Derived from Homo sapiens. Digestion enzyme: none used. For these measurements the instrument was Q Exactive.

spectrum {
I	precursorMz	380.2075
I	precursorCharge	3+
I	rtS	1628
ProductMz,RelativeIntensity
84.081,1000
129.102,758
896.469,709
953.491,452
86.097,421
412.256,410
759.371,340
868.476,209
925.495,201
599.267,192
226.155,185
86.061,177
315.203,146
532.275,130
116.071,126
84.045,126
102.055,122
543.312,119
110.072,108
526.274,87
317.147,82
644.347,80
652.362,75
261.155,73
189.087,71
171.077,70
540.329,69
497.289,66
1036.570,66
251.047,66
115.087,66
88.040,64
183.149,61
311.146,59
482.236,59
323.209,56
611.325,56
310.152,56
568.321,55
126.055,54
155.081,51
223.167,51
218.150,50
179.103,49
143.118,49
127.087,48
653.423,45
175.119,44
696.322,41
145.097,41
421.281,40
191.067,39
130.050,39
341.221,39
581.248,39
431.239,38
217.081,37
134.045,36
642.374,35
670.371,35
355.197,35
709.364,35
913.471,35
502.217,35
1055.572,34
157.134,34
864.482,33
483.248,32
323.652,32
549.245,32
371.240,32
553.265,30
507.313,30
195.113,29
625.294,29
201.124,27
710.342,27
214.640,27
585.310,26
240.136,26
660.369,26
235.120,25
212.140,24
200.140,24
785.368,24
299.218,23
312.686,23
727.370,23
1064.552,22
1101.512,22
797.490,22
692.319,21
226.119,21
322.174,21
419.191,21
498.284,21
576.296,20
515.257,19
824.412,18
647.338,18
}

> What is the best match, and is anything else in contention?
KPKEEDPPKA
Reliability: 98%

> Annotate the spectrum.
84.045 (imm. E-H2O); 84.081 (imm. K-NH3); 88.040 (imm. D); 102.055 (imm. E); 200.140 (y2-H2O); 201.124 (y2-NH3); 218.150 (y2); 226.155 (b2); 315.203 (y3); 412.256 (y4); 710.342 (b6-NH3); 727.370 (b6); 785.368 (y7); 824.412 (b7); 913.471 (y8)

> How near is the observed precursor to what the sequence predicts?
Calculated m/z: 380.2083; error: -2.0 ppm.

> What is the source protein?
Enamelin (ENAM, Q9NRM1), residues 226 to 235.

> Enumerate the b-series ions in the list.
b2, b6 and b7.